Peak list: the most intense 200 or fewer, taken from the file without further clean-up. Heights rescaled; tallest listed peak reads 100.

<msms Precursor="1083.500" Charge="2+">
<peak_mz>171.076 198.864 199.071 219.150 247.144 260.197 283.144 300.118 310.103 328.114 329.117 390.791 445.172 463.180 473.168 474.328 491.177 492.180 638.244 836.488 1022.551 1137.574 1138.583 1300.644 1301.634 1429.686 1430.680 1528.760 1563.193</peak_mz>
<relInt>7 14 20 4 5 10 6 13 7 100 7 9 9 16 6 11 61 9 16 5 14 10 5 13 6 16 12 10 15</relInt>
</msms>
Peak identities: [(171.076, "a2"), (199.071, "b2"), (219.150, "internal FV-CO"), (247.144, "internal FV"), (260.197, "y2"), (300.118, "a3"), (310.103, "b3-H2O"), (328.114, "b3"), (329.117, "b3 isotope"), (463.180, "a4"), (473.168, "b4-H2O"), (474.328, "y4"), (491.177, "b4"), (492.180, "b4 isotope"), (638.244, "b5"), (836.488, "y7"), (1022.551, "y9"), (1137.574, "y10"), (1138.583, "y10 isotope"), (1300.644, "y11"), (1429.686, "y12"), (1430.680, "y12 isotope"), (1528.760, "y13")]
Match: [+26.0157]-DGEYFVEYDGENTFTILK
Estimated probability: 90%
Backbone bonds with an ion: 11 of 17 | Precursor neutral mass: 2164.985 Da

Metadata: Sample source (organism): Rattus norvegicus. The sample: method: nanoLC-MS/MS, data-dependent acquisition, label-free. Protein digestion was performed with trypsin.